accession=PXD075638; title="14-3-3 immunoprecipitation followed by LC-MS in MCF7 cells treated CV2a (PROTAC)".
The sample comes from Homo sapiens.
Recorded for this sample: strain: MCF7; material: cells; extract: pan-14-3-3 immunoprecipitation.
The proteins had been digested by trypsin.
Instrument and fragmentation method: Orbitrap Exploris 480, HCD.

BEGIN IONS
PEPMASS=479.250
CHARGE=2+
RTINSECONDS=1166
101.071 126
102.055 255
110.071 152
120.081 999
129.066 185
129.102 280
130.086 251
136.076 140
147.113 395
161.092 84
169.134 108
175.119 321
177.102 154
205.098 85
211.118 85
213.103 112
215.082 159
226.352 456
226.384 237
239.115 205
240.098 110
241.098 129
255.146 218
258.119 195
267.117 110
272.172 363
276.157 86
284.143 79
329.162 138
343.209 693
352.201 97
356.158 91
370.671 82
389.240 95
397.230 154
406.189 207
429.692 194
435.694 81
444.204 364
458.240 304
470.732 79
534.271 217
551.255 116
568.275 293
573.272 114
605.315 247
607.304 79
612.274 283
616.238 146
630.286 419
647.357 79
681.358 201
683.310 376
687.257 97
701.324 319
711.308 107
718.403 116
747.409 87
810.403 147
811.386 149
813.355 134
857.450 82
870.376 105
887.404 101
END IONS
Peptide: (-17.03)-QQISELEK (90%)
Chemical formula: C41H68N10O16; Calculated mass: 956.4815 Da; Explained intensity: 17%; Backbone bonds with an ion: 5 of 7; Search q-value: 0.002; Observed mass: 956.485 Da; Stretches of unproven order: Q1-Q2, S4-E5
Peak labels:
| m/z | ion |
|---|---|
| 147.113 | y1 |
| 276.157 | y2 |
| 389.240 | y3 |
| 605.315 | y5 |
| 718.403 | y6 |
| 240.098 | b2 |
| 811.386 | b7 |
| 129.102 | y1-H2O |
| 130.086 | y1-NH3 |
| 470.732 | precursor-NH3++ |
| 101.071 | imm(Q) |
| 102.055 | imm(E) |